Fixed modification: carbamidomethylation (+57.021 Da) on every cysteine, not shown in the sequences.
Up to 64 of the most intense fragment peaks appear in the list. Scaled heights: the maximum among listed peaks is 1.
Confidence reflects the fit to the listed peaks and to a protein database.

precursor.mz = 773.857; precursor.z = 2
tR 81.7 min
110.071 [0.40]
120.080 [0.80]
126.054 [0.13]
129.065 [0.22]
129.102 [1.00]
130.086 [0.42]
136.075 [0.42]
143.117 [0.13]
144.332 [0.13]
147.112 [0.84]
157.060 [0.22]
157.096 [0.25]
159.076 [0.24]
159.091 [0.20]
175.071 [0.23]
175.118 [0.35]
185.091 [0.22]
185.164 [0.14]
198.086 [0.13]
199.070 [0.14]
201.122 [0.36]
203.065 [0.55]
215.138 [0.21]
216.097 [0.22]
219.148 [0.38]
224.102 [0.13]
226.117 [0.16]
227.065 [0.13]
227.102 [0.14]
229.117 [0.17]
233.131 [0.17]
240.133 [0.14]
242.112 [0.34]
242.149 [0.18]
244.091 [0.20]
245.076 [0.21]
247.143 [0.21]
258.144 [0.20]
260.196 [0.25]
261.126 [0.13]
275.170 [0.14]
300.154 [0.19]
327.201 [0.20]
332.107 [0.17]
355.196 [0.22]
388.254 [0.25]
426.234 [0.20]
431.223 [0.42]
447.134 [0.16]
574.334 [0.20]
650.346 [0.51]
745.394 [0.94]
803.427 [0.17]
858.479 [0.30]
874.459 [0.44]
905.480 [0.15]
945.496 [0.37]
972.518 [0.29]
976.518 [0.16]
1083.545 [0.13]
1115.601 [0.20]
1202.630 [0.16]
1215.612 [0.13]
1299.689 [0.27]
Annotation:
129.10,y1-H2O
745.39,y6
147.11,y1
203.07,b2
130.09,y1-NH3
858.48,y7
972.52,y8
388.25,y3
260.20,y2
175.07,a2
159.09,imm. W
574.33,y4
332.11,b3
447.13,b4
1083.55,y9-NH3
1215.61,y10
Call: SDEDQNLGNWQLK
Certainty: 99%
Close rivals: none in contention
Theoretical neutral mass: 1545.7059 Da
Cleavages seen: 10 of 12
Order not fixed by the main ion series: S1-D2, G8-N9

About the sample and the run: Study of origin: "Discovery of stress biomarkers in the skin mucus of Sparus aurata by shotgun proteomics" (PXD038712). Sample origin: Sparus aurata. The sample: material: skin mucus; treatment: hypoxia. The digest was prepared with trypsin. Spectra were acquired on Q Exactive.